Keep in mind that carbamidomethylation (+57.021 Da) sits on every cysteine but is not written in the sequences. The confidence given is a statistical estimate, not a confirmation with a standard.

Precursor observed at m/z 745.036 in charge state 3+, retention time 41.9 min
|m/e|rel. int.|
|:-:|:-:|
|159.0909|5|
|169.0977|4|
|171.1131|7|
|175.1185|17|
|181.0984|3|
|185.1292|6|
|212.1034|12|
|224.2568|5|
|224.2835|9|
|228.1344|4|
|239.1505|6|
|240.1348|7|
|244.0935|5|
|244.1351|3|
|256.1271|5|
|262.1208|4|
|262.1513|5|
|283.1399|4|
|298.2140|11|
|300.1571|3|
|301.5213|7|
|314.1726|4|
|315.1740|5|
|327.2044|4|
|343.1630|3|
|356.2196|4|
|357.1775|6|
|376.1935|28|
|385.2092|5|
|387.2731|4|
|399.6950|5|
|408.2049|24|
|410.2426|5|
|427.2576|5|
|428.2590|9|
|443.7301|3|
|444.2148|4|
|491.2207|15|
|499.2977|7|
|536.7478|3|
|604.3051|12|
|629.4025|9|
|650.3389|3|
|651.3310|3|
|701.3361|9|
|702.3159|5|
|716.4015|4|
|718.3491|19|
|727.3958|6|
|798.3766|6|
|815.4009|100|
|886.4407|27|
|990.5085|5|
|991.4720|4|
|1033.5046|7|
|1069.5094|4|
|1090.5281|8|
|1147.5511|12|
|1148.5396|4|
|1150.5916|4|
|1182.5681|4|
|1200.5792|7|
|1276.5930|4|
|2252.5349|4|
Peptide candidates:
1. QKGLSTGLGDEGGFAPNLDSNR [very high]
Elemental formula: C93H149N29O35; Calculated mass: 2232.0771 Da; Share of listed intensity explained: 67%; Bonds covered: 11 of 21; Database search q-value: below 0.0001; Measured neutral mass: 2232.086 Da; Residues whose order the peaks leave open: Q1-D10, S20-N21
What each peak is:
internal AP	169.0977
internal GL	171.1131
y1	175.1185
internal PN	212.1034
internal NL	228.1344
b2-H2O	239.1505
b2-NH3	240.1348
internal EGG	244.0935
internal GGF	262.1208
internal APN	283.1399
internal NLD	343.1630
y3	376.1935
y7-NH3 2+	399.6950
y7 2+	408.2049
b4-NH3	410.2426
y4	491.2207
y5	604.3051
b15-NH3 2+	701.3361
y6	718.3491
y7-NH3	798.3766
y7	815.4009
y8	886.4407
y9	1033.5046
b11-NH3	1069.5094
y10	1090.5281
y11	1147.5511
b13-H2O	1182.5681
b13	1200.5792
y12	1276.5930

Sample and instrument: In terms of species, the sample is from Streptomyces peucetius subsp. caesius. Proteolysis: trypsin. The instrument in this experiment was Q Exactive HF; ions were fragmented by HCD.